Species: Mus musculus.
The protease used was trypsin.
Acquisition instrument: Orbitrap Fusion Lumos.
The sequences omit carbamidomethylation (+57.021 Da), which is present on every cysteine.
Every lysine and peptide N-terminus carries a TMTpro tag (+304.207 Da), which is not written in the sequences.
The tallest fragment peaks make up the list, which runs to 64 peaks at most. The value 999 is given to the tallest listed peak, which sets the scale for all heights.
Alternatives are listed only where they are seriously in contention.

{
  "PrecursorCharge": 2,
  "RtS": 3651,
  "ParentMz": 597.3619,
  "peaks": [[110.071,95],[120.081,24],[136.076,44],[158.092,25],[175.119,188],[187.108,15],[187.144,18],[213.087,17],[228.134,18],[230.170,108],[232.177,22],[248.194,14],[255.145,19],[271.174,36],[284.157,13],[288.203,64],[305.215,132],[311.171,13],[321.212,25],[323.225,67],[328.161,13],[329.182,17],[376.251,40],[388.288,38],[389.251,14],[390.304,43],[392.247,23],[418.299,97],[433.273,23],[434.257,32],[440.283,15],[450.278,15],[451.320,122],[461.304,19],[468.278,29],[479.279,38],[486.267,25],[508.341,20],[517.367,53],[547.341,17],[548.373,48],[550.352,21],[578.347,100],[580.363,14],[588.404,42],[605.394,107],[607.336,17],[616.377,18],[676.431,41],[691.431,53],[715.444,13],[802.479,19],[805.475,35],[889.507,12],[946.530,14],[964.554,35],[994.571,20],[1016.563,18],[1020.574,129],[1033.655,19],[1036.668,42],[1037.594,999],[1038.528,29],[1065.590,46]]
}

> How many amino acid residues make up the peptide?
8 residues in total.

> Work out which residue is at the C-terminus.
It is arginine (R).

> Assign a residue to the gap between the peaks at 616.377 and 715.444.
The distance between the peaks is 99.067, which fits the residue mass of valine (V), 99.068.

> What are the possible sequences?
SSVINTLR (confident)

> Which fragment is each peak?
175.119,y1
305.215,tag ion
578.347,b3
288.203,y2
691.431,b4
479.279,b2
271.174,y2-NH3
805.475,b5
158.092,y1-NH3
486.267,y4-NH3
392.247,b1
550.352,a3
802.479,y7
616.377,y5
389.251,y3
715.444,y6

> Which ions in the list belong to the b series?
b1, b2, b3, b4 and b5.

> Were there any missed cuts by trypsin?
Missed sites: 0.

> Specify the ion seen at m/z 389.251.
m/z 389.251 = y3; the last 3 residues (TLR), charge 1+.